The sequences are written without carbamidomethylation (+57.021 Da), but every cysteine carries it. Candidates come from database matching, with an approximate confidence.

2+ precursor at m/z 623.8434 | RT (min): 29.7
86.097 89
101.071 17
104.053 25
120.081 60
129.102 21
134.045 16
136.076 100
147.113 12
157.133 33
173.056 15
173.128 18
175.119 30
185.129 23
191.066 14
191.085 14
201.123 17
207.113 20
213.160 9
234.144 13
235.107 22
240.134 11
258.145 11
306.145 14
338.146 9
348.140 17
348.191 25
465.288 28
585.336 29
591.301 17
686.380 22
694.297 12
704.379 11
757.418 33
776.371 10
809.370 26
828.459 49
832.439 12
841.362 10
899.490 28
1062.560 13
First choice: ALYAAATPAIER
ID confidence: secure, 99%
PTMs: none
Formula: C56H91N15O17
Explained intensity: 56%
Bond coverage: 7 of 11
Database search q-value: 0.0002
Protein match: Chromosome segregation protein SMC (MXAN_5580, Q1D0V4)
Position in protein: 180-191
Taxon: Myxococcus xanthus
Observed mass: 1245.672 Da
Explained peaks: 86.097 [immonium L/I] | 136.076 [immonium Y] | 157.133 [a2] | 175.119 [y1] | 185.129 [b2] | 207.113 [internal YA-CO] | 235.107 [internal YA] | 306.145 [internal YAA] | 348.191 [b3] | 585.336 [y5] | 686.380 [y6] | 757.418 [y7] | 828.459 [y8] | 899.490 [y9] | 1062.560 [y10]

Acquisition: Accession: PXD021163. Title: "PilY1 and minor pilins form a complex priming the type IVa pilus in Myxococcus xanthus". The sample analysed here came from Myxococcus xanthus DK 1622. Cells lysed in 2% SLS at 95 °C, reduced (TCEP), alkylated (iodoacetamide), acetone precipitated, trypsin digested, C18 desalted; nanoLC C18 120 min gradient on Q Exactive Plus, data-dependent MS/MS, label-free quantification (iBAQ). Recorded for this sample: strain: DK1622 derivative. Protein digestion was performed with trypsin.